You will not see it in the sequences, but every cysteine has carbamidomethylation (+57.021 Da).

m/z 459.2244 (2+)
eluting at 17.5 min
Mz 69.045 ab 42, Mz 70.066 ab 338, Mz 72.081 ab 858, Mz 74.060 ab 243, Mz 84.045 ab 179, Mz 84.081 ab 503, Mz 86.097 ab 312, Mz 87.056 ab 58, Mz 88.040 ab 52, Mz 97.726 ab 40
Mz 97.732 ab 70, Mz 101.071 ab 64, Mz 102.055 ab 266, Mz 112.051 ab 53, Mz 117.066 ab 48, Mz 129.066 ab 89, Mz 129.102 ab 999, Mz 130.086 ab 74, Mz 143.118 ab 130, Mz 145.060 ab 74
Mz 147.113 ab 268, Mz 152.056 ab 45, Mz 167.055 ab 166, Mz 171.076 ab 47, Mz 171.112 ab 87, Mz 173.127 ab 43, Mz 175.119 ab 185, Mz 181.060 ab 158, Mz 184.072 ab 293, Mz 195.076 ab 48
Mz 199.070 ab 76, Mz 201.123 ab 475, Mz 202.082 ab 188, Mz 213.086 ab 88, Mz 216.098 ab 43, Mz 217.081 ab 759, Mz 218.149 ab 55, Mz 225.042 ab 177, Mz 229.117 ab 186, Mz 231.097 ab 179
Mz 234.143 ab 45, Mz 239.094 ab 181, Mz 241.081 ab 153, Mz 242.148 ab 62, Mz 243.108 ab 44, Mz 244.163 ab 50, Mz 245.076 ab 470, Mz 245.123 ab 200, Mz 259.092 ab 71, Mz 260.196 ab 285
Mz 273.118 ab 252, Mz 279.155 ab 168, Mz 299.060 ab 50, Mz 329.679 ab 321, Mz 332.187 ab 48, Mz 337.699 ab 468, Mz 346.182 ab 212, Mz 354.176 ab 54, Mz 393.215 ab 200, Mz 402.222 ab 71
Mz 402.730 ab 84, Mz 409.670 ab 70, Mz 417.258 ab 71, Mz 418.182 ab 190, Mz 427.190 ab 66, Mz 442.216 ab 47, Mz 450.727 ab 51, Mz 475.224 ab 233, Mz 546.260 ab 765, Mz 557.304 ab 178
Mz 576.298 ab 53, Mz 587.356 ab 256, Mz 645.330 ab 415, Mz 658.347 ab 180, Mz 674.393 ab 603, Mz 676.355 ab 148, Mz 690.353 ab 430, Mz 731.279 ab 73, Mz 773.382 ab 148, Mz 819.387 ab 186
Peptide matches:
  GSGAVAEGNR	99%
Modifications: none; Error: -2.2 ppm; Backbone bonds with an ion: 7 of 9; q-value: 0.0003; Source protein: Nonsense-mediated mRNA decay factor SMG8 (SMG8, Q8ND04); Residues: 118-127; Precursor neutral mass: 916.434 Da
Annotation: 175.119 = y1; 346.182 = y3; 475.224 = y4; 546.260 = y5; 645.330 = y6; 773.382 = y8; 145.060 = b2; 202.082 = b3; 273.118 = b4; 184.072 = b3-H2O; 354.176 = b5-H2O; 117.066 = a2; 245.123 = a4; 216.098 = int SGA; 242.148 = int AVA; 72.081 = imm V; 84.045 = imm E-H2O; 87.056 = imm N; 102.055 = imm E

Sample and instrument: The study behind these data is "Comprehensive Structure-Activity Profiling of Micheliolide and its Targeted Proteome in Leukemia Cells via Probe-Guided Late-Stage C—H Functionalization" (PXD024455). The material is from Homo sapiens. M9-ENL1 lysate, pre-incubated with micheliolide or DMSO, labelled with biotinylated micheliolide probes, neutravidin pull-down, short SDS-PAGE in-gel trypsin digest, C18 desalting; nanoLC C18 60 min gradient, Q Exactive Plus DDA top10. Sample conditions: strain: M9-ENL1; material: cell lysate; extract: neutravidin pull-down with biotinylated micheliolide probe. Peptides were generated by digestion with trypsin. Instrument: Q Exactive Plus (fragmentation by HCD).